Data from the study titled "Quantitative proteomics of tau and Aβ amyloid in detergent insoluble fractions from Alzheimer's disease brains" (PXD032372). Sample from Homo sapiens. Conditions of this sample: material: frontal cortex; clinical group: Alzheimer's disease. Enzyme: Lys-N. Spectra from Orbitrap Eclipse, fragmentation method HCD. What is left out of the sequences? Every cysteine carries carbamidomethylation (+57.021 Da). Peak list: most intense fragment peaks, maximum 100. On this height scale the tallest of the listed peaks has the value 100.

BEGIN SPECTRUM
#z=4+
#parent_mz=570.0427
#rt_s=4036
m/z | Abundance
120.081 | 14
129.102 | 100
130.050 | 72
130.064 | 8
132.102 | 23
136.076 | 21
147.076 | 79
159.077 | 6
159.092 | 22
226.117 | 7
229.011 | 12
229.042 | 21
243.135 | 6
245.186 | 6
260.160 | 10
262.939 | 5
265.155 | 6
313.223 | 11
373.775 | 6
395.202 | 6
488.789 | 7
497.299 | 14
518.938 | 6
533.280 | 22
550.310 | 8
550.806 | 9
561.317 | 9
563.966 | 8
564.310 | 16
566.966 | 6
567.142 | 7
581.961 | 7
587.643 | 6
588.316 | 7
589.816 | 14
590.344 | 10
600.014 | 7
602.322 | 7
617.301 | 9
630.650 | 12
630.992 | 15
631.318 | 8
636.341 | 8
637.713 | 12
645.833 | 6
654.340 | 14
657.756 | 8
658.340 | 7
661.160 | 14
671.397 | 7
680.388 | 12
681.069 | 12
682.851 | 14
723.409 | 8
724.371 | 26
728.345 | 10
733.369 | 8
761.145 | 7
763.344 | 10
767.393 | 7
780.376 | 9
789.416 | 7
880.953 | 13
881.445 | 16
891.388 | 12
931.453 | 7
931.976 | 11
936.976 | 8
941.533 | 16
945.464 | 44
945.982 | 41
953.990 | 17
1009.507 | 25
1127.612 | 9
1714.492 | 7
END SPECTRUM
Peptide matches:
#1 KAIKELEEWYARQDEQLQ, probability 0.90
Modified residues: none
Mass error: -0.9 ppm
Backbone bonds with an ion: 8 of 17
Measured neutral mass: 2276.142 Da
Fragment assignments: [(147.08, "y1"), (130.05, "y1-NH3"), (945.46, "b15^2+"), (1009.51, "b16^2+"), (159.09, "imm. W"), (136.08, "imm. Y"), (941.53, "b8"), (564.31, "b9^2+"), (880.95, "b14^2+"), (630.65, "b15^3+"), (313.22, "b3"), (260.16, "y2"), (1127.61, "b9"), (936.98, "b15-NH3^2+"), (645.83, "b10^2+"), (587.64, "b14^3+"), (243.14, "y2-NH3")]